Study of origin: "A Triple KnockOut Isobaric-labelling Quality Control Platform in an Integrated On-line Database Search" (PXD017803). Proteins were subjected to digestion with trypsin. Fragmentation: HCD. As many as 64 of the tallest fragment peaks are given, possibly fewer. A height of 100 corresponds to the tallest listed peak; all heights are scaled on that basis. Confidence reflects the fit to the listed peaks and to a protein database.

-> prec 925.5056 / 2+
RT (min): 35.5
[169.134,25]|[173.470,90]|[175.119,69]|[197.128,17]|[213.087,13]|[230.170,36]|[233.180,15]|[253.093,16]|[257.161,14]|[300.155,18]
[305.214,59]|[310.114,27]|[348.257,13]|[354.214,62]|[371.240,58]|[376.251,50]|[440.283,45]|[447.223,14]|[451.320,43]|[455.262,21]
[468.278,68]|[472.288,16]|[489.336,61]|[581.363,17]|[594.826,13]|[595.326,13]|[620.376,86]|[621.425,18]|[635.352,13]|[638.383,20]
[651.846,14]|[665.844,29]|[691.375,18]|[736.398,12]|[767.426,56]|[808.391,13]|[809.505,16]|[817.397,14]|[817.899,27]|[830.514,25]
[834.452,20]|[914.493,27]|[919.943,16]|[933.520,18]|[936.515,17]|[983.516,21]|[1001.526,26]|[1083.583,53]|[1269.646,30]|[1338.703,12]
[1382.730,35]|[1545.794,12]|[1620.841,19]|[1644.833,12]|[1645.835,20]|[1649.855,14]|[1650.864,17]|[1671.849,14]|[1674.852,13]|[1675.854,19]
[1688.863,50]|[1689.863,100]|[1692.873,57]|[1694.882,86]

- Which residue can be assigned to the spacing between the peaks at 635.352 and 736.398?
  Gap: 101.046 | Match: threonine (T) | Residue mass: 101.048

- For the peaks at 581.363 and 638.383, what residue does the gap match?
  The spacing of 57.020 matches glycine (G), whose residue mass is 57.021.

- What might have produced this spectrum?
  1) [iTRAQ8plex]-YLGEFSITYTPVR (very strong, 99%)

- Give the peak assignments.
  620.376 -> b3-H2O, 175.119 -> y1, 468.278 -> b1, 354.214 -> y3-NH3, 305.214 -> intact tag, 371.240 -> y3, 767.426 -> b4, 1083.583 -> y9, 440.283 -> a1, 1382.730 -> y12, 1269.646 -> y11, 914.493 -> b5, 1001.526 -> b6, 169.134 -> internal-PV-CO, 983.516 -> b6-H2O, 455.262 -> y4-NH3, 638.383 -> b3, 300.155 -> internal-LGE, 197.128 -> internal-PV, 581.363 -> b2, 936.515 -> y8, 472.288 -> y4, 257.161 -> y2-NH3, 447.223 -> internal-LGEF, 635.352 -> y5, 736.398 -> y6

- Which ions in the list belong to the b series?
  b1, b2, b3, b4, b5 and b6.